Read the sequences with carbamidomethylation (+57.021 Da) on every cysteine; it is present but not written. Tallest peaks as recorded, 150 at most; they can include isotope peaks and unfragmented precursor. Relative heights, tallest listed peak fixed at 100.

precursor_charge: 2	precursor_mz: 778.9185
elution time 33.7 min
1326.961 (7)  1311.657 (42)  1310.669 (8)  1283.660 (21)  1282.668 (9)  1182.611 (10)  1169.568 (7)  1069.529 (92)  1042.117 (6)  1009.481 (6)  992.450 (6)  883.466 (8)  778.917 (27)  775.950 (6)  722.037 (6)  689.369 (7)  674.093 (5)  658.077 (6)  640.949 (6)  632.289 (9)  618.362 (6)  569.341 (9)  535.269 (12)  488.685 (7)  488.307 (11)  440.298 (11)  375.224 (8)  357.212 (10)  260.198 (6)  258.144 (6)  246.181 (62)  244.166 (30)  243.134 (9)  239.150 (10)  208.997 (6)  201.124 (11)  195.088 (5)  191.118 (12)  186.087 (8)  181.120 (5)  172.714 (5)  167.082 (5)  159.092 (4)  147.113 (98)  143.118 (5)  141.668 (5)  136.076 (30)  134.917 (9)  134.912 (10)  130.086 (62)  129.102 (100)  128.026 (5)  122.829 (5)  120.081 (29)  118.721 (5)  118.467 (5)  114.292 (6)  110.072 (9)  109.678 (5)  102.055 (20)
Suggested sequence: VRALEEANADLEVK
Match confidence: confident, 99%
Formula: C66H113N19O24
Calculated monoisotopic mass: 1555.8206 Da
Error: +1.2 ppm
Share of listed intensity explained: 66%
Precursor neutral mass: 1555.822 Da
Stretches of unproven order: V1-L4, E6-N8, A9-D10
Fragment annotation: y1 147.11, y2 246.18, y3 375.22, y4 488.31, b4 440.30, b5 569.34, b8 883.47, b10 1069.53, b10 2+ 535.27, b11 1182.61, b12 1311.66, y1-H2O 129.10, y1-NH3 130.09, y3-H2O 357.21, y12-H2O 1283.66, b2-NH3 239.15, parent 2+ 778.92, internal AN 186.09, internal LE 243.13, E immonium 102.06

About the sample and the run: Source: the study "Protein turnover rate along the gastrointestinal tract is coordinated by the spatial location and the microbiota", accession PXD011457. The specimen is from Mus musculus. Experimental condition: treatment: germ-free. Proteins were subjected to digestion with trypsin. Note that fragmentation was by HCD.